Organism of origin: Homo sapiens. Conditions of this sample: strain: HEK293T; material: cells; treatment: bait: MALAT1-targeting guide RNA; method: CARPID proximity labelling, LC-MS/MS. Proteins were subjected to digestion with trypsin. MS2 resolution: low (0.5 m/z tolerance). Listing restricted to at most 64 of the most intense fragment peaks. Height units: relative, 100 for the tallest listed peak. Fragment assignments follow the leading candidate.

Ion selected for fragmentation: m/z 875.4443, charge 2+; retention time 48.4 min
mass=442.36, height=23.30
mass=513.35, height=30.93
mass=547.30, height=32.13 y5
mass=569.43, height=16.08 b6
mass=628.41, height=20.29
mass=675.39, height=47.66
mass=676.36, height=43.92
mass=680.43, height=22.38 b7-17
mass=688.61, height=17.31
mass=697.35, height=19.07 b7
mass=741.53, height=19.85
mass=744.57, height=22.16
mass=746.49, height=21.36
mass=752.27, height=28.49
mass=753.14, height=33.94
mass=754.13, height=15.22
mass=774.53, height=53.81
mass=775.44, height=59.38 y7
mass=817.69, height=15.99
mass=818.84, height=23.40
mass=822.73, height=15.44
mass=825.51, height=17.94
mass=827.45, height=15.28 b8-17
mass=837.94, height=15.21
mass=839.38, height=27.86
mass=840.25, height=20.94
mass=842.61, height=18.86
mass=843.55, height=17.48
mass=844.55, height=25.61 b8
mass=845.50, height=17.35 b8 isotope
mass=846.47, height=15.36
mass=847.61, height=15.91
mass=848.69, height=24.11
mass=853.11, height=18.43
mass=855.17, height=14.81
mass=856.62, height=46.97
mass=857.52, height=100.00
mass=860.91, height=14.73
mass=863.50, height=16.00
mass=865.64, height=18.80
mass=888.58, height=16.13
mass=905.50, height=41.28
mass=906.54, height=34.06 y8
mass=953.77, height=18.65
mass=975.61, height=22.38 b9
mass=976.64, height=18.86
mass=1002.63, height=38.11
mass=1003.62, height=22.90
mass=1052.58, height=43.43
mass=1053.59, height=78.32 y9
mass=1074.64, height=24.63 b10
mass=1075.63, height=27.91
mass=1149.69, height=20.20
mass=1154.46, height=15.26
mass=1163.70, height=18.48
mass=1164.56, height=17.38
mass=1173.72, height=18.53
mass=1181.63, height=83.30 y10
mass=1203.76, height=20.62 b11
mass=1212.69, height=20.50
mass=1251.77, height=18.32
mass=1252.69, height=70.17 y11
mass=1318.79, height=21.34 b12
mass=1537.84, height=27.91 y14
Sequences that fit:
1. IVGDLAQFMVQ[Deamidated]N[Deamidated]GLSR - 0.80
2. IVGDLAQ[Deamidated]FMVQN[Deamidated]GLSR - 0.15
The site of the modification is ambiguous.
Source protein: Pyruvate carboxylase, mitochondrial (PC, P11498)
Position in protein: 913-928
Organism: Homo sapiens